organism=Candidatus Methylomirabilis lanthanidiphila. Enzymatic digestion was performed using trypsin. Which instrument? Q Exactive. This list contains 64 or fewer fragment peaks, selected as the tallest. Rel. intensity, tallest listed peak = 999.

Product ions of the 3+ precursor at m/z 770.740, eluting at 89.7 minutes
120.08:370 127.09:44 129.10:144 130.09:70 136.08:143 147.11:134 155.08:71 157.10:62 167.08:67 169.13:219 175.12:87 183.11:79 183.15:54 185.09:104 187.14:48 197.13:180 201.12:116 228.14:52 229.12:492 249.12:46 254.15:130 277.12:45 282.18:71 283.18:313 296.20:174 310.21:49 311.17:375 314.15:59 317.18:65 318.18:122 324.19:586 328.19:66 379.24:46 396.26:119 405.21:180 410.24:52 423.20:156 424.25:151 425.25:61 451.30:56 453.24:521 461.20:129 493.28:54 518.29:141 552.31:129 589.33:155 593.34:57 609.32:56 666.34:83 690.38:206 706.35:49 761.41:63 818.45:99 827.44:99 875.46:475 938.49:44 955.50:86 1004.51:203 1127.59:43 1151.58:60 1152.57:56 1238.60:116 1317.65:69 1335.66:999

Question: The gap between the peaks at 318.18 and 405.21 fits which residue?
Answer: Difference 87.03, in line with serine (S) (residue mass 87.03).

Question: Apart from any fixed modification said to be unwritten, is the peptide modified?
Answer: Yes, namely cyclisation to pyroglutamate on the N-terminus.

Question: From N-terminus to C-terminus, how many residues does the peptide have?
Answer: 25 residues.

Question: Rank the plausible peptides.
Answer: (pyro)-QIVEVGGPVIPSFEGGATALSGGGK (99%)

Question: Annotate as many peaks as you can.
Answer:
* 147.11 = y1
* 318.18 = y4
* 405.21 = y5
* 518.29 = y6
* 589.33 = y7
* 690.38 = y8
* 761.41 = y9
* 875.46 = y11
* 1004.51 = y12
* 1238.60 = y14
* 1335.66 = y15
* 324.19 = b3
* 453.24 = b4
* 552.31 = b5
* 609.32 = b6
* 666.34 = b7
* 129.10 = y1-H2O
* 130.09 = y1-NH3
* 1317.65 = y15-H2O
* 197.13 = a2
* 296.20 = a3
* 127.09 = int GP-CO
* 155.08 = int GP
* 157.10 = int VG
* 167.08 = int PS-H2O
* 183.11 = int LS-H2O
* 185.09 = int PS
* 201.12 = int LS
* 229.12 = int VE
* 249.12 = int FE-CO
* 254.15 = int GPV
* 277.12 = int FE
* 310.21 = int PVI
* 311.17 = int VGGP
* 328.19 = int VEV
* 461.20 = int PSFE

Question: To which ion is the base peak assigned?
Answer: The ion y15 accounts for m/z 1335.66: the last 15 residues (PSFEGGATALSGGGK), charge 1+.

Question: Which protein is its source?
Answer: Methane monooxygenase (MELA_02441, A0A564ZMG2), residues 391 to 415.